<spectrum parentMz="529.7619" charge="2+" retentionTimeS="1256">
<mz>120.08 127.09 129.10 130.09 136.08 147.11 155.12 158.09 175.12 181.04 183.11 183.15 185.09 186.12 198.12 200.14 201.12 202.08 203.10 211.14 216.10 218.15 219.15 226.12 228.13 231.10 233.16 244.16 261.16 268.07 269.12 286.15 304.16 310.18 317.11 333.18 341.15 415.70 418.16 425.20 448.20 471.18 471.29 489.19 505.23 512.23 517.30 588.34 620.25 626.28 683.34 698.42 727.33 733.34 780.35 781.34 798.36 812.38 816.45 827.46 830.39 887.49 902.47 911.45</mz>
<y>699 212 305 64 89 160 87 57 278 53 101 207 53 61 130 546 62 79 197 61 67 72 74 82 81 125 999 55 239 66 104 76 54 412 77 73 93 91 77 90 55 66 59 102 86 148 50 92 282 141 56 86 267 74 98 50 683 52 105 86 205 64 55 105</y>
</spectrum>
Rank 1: FLATNSDYK
Confidence: 0.99
Mods: none
Elemental formula: C48H71N11O16
Calculated monoisotopic mass: 1057.5080 Da
Bond coverage: 8 of 8
Protein: Cytosolic purine 5'-nucleotidase (NT5C2, P49902)
Location: 246-254
Measured neutral mass: 1057.509 Da
Residues whose order the peaks leave open: none
Labelled peaks:
ion	m/z
y1	147.11
y2	310.18
y3	425.20
y4	512.23
y5	626.28
y6	727.33
y7	798.36
y8	911.45
b2	261.16
y1-H2O	129.10
y1-NH3	130.09
y7-H2O	780.35
y7-NH3	781.34
a2	233.16
int(NS)	202.08
int(TN)	216.10
int(NSD)	317.11
int(TNSD)	418.16
Imm-F	120.08
Imm-Y	136.08

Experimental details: The sample was taken from Homo sapiens. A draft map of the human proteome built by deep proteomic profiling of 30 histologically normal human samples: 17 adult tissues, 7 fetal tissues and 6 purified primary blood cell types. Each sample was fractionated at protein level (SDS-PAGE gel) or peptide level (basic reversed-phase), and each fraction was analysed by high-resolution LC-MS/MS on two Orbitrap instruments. Experimental condition: clinical group: histologically normal; time: adult; material: monocytes; extract: basic reversed-phase peptide fractionation; method: basic reversed-phase fractionation, LTQ Orbitrap Elite; fraction: 14. Peptide fragmentation: HCD.